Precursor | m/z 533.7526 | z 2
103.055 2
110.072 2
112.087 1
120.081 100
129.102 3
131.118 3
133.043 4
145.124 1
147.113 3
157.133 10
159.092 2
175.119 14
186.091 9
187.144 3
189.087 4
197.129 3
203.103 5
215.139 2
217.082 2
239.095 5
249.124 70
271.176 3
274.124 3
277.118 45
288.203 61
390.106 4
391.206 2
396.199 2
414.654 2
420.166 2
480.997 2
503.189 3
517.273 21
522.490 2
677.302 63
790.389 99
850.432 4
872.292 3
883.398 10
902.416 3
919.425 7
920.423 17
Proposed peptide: FELC[+57.0215]NDLR, 0.99
Intensity explained: 82%
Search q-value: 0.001
Source protein: Glutamate dehydrogenase (bb8, Q9VCN3)
Taxon: Drosophila melanogaster
Measured neutral mass: 1065.491 Da
Ions assigned: F immonium at 120.081; y6 at 790.389; a2 at 249.124; y5 at 677.302; y2 at 288.203; b2 at 277.118; y4 at 517.273; y1 at 175.119; y7 at 919.425; internal C[+57.0215]ND at 390.106; C(cam) immonium at 133.043; internal LC[+57.0215]ND at 503.189; y2-NH3 at 271.176; internal LC[+57.0215] at 274.124; R-NH3 immonium at 112.087

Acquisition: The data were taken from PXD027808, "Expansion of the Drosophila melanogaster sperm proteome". Organism(s): Drosophila melanogaster. Proteomic analysis of sperm isolated from seminal vesicles of Drosophila melanogaster males to expand the sperm proteome. Sperm came from 7-day-old virgin and mated males, about 300 males pooled per replicate, with two biological replicates per condition planned. Experimental condition: strain: w1118; material: sperm from seminal vesicles; time: 7 days old; medium: cornmeal medium. The protease here was trypsin. For these measurements the instrument was Q Exactive.